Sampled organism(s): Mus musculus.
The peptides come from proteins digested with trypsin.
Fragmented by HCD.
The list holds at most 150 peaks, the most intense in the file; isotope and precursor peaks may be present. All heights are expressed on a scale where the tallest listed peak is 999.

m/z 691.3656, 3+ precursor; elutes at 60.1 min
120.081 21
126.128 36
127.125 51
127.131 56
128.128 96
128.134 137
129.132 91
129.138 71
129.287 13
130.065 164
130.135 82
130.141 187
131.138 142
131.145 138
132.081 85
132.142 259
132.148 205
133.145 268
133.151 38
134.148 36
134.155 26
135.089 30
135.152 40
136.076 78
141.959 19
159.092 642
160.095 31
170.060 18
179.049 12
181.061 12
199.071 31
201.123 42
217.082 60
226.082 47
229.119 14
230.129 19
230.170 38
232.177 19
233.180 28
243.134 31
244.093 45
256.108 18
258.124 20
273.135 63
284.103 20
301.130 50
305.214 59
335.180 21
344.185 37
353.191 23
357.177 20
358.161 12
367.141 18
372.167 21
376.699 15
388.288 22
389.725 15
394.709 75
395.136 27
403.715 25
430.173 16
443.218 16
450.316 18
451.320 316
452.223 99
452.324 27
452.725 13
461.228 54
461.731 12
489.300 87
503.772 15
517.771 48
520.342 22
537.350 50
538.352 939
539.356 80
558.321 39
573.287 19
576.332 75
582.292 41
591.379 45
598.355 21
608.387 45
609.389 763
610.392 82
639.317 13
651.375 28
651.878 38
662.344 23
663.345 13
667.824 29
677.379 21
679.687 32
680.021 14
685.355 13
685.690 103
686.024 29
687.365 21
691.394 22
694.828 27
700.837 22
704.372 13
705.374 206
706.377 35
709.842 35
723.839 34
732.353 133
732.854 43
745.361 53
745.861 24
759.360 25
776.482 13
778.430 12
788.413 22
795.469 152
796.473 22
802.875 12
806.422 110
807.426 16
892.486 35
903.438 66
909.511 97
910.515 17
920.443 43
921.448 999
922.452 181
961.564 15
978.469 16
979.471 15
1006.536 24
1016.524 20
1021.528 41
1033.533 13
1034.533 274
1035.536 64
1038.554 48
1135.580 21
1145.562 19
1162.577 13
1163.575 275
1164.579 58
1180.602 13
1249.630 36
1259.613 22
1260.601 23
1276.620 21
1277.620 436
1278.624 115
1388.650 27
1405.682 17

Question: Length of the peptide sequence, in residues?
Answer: Residue count: 13.

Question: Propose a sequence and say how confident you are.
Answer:
#1 [TMTpro]-PSSETDIENWASK[TMTpro]: secure

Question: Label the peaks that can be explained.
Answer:
tag reporter	126.128
tag reporter	127.125
tag reporter	127.131
tag reporter	128.128
tag reporter	128.134
tag reporter	129.132
tag reporter	129.138
tag reporter	130.135
tag reporter	130.141
tag reporter	131.138
tag reporter	131.145
tag reporter	132.142
tag reporter	132.148
tag reporter	133.145
tag reporter	133.151
tag reporter	134.148
tag reporter	134.155
tag reporter	135.152
imm(W)	159.092
imm(W)+i	160.095
int(SE-H2O)	199.071
int(DI-CO)	201.123
int(SE)	217.082
int(EN-H2O)	226.082
int(DI)	229.119
int(WA-CO)	230.129
int(IE)	243.134
int(EN)	244.093
int(WA)	258.124
int(NW-CO)	273.135
int(NW)	301.130
cleaved tag	305.214
int(IEN)	357.177
int(DIE)	358.161
int(NWA)	372.167
y4-NH3(2+)	389.725
int(ENW)	430.173
y1	451.320
y1+i	452.324
b2	489.300
y2-H2O	520.342
y2	538.352
y2+i	539.356
b3-H2O	558.321
b3	576.332
y3-H2O	591.379
y3	609.389
y3+i	610.392
a4	677.379
precursor-H2O(3+)	685.355
precursor-NH3(3+)	685.690
precursor-NH3(3+)+i	686.024
b4-H2O	687.365
b4	705.374
b4+i	706.377
a5	778.430
b5-H2O	788.413
y4	795.469
y4+i	796.473
b5	806.422
b5+i	807.426
y5-NH3	892.486
b6-H2O	903.438
y5	909.511
y5+i	910.515
b6	921.448
b6+i	922.452
a7	1006.536
b7-H2O	1016.524
y6-NH3	1021.528
b7	1034.533
b7+i	1035.536
y6	1038.554
a8	1135.580
b8-H2O	1145.562
b8	1163.575
b8+i	1164.579
y8-NH3	1249.630
b9-H2O	1259.613
b9-NH3	1260.601
b9	1277.620
b9+i	1278.624

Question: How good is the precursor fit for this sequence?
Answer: Theoretical m/z 691.3646; mass error +1.5 ppm.

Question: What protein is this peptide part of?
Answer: Rho GTPase-activating protein 39 (Arhgap39, P59281), residues 681 to 693.

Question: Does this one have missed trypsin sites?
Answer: No, none.

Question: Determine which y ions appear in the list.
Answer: y1, y2, y3, y4, y5 and y6.